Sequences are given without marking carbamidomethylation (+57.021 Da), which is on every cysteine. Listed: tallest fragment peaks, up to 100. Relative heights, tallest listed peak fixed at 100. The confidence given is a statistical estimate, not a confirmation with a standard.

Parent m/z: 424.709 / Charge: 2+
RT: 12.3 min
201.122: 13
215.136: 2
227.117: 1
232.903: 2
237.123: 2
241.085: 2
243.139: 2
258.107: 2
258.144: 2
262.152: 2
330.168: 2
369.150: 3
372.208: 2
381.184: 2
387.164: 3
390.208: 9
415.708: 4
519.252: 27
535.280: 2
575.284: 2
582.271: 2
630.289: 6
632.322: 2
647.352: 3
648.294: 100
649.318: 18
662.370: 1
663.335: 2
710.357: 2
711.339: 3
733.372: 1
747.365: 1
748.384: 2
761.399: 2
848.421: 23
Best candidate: SLEEQSR
Confidence in the match: highly likely
Modified residues: none
Formula: C33H57N11O15
Cleavages seen: 4 of 6
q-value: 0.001
Measured neutral mass: 847.403 Da
Residues whose order the peaks leave open: S1-L2, S6-R7
Annotation:
648.294 → y5
519.252 → y4
201.122 → b2
390.208 → y3
630.289 → y5-H2O
415.708 → p-H2O++
262.152 → y2
330.168 → b3
258.107 → int. EQ

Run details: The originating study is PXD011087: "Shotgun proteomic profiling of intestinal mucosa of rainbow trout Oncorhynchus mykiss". The origin of the sample is Oncorhynchus mykiss. The sample: material: posterior intestinal mucosa; treatment: Yersinia ruckeri biotype 2 (A7959-11) bath exposure; time: 3 days post exposure; extract: FASP tryptic digest. For digestion, trypsin was used. Instrument | TripleTOF 5600.